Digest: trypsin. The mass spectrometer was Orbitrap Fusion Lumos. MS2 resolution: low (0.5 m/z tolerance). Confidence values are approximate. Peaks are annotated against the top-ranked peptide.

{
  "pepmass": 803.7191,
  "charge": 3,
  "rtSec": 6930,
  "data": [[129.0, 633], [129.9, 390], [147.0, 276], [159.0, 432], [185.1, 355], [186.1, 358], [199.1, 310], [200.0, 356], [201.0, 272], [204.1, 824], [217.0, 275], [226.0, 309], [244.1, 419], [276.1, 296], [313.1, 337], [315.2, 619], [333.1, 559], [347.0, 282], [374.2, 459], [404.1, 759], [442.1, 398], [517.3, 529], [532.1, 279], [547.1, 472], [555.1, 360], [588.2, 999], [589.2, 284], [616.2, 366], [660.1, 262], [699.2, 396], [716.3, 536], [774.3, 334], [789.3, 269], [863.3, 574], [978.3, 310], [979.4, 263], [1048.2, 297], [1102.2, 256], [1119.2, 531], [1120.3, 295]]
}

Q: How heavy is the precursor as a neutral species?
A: The expression (m/z − 1.00728) × 3 evaluates to 2408.135 Da.

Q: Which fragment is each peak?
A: 129.0 (y1-H2O+), 147.0 (y1+), 204.1 (y2+), 217.0 (b2+), 333.1 (y3+), 404.1 (y4+), 517.3 (y5+), 555.1 (b5-H2O+), 588.2 (y6+), 716.3 (y7+), 774.3 (b14++), 863.3 (y8+), 1048.2 (y10+), 1102.2 (b10-NH3+), 1119.2 (b10+), 1120.3 (b10+ iso1)

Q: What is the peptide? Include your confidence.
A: ESENIKSSDEIENAFQALAEGK
Confidence: very strong
Other possibilities: none in contention

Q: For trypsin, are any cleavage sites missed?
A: 1 altogether: after K6.

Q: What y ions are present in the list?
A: y1, y2, y3, y4, y5, y6, y7, y8 and y10.

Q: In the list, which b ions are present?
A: b2, b10 and b14.